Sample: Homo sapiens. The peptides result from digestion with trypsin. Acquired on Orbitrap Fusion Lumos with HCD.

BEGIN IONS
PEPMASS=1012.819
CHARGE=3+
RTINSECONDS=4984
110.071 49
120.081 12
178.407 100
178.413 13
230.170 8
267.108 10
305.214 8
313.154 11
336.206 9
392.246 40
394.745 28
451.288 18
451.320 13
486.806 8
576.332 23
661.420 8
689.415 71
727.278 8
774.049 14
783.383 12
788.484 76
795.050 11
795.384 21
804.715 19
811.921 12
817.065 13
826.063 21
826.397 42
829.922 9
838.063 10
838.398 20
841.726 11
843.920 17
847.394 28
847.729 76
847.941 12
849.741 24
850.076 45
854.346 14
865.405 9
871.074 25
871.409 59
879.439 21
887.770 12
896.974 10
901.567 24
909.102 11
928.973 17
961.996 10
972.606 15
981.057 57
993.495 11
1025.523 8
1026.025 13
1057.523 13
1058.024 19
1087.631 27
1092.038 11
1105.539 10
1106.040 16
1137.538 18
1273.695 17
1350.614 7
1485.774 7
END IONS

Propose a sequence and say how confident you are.
[TMTpro]-SPSIVLADADM[Oxidation]EHAVEQC[Carbamidomethyl]HEALFF
How sure: secure
Lower-ranked matches: none

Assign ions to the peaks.
313.154,y2
1350.614,y11
392.246,b1
576.332,b3
689.415,b4
788.484,b5
901.567,b6
972.606,b7
1087.631,b8
1273.695,b10
843.920,b13^2
879.439,b14^2
928.973,b15^2
993.495,b16^2
1057.523,b17^2
1137.538,b18^2
1485.774,b12-64
661.420,a4
110.071,H immonium
120.081,F immonium
305.214,cleaved tag
1058.024,b17^2 M+1

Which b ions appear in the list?
b1, b3, b4, b5, b6, b7, b8, b10, b13, b14, b15, b16, b17 and b18.